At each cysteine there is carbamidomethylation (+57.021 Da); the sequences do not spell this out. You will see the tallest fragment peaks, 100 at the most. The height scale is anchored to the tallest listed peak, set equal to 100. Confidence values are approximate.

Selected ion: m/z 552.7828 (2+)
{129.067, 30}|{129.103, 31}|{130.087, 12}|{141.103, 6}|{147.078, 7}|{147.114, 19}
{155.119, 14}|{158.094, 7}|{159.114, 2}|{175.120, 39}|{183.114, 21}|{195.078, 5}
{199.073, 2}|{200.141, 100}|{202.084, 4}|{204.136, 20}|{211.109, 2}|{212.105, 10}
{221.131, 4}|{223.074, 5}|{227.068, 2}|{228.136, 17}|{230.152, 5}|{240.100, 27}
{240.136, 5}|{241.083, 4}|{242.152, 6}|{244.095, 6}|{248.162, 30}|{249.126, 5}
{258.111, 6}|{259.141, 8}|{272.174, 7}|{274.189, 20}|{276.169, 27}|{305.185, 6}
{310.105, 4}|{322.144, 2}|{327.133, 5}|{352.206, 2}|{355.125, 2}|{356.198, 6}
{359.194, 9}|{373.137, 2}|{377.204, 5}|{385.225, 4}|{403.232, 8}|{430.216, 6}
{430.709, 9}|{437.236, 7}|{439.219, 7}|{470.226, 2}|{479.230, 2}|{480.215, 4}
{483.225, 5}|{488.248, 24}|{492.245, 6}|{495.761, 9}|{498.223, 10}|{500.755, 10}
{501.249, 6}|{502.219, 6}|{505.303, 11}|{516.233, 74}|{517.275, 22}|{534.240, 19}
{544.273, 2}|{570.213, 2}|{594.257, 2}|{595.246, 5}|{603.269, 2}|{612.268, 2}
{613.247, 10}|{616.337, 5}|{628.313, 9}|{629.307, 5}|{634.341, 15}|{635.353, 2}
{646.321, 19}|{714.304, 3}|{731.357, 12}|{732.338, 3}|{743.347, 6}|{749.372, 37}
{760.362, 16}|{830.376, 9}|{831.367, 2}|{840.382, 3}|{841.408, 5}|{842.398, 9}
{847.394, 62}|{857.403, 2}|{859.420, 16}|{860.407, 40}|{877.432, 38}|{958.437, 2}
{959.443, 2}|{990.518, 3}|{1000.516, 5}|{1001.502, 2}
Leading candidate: NLQDEKETK
Chance of being right: 99%
Runners-up: none found
Modifications: none; Error: +4.7 ppm; Share of listed intensity explained: 40%; Cleavages seen: 8 of 8
Fragment annotation: 129.103 y1-H2O, 130.087 y1-NH3, 147.114 y1, 200.141 a2, 211.109 b2-NH3, 228.136 b2, 230.152 y2-H2O, 248.162 y2, 355.125 QDE-H2O internal, 356.198 b3, 359.194 y3-H2O, 373.137 QDE internal, 377.204 y3, 430.216 y7-H2O(2+), 430.709 y7-NH3(2+), 439.219 y7(2+), 495.761 y8(2+), 502.219 DEKE internal, 505.303 y4, 544.273 p-NH3(2+), 616.337 y5-H2O, 634.341 y5, 731.357 y6-H2O, 732.338 y6-NH3, 749.372 y6, 840.382 b7-NH3, 857.403 b7, 859.420 y7-H2O, 860.407 y7-NH3, 877.432 y7, 990.518 y8

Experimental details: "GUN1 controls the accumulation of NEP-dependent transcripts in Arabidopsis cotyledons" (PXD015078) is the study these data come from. Sample origin: Arabidopsis thaliana. Sample details: strain: Col-0; genotype: wild type; material: seedlings (cotyledons); treatment: lincomycin; time: 6 days after sowing; extract: soluble protein fraction. Proteolysis: trypsin. Spectrometer: Q Exactive.